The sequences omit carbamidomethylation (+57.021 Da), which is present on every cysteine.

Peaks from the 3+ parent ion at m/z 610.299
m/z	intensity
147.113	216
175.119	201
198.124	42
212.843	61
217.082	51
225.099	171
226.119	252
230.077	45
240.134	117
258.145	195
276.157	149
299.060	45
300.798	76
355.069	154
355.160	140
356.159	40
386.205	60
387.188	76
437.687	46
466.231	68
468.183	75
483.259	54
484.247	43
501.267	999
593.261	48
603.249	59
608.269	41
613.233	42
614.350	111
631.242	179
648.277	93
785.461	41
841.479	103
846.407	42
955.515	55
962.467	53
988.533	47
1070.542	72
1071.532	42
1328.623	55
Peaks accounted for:
- y1+ +K, 147.113
- y2+ +E, 276.157
- y4+ +PQ, 501.267
- y5+ +I, 614.350
- y8+ +GGL, 841.479
- y9+ +N, 955.515
- y10+ +D, 1070.542
- y15++, 846.407
- b2+ +HS, 225.099
- b4+ +EN, 468.183
- b5+ +Y, 631.242
- b7++ +KD, 437.687
- b11++, 608.269
- b12+ +I, 1328.623
- y2-H2O+, 258.145
- y3-H2O+, 386.205
- y3-NH3+, 387.188
- y4-H2O+, 483.259
- y4-NH3+, 484.247
- b5-H2O+, 613.233
- a5+, 603.249
- int. PQ-CO, 198.124
- int. SE, 217.082
- int. PQ, 226.119
- int. DN, 230.077
- int. PQE, 355.160
Interpretation: HSENYKDNGGLIPQEK, probability 99%
Elemental formula: C78H121N23O28 | Matched intensity: 76% | Species: Rattus norvegicus | Neutral mass: 1827.875 Da | Order taken from the database: E3-N4, G9-L11, P13-Q14

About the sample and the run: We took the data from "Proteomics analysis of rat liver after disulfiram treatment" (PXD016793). The sample was prepared from Rattus norvegicus. Protein cleavage by trypsin. Spectra were acquired by HCD fragmentation; the instrument was Q Exactive.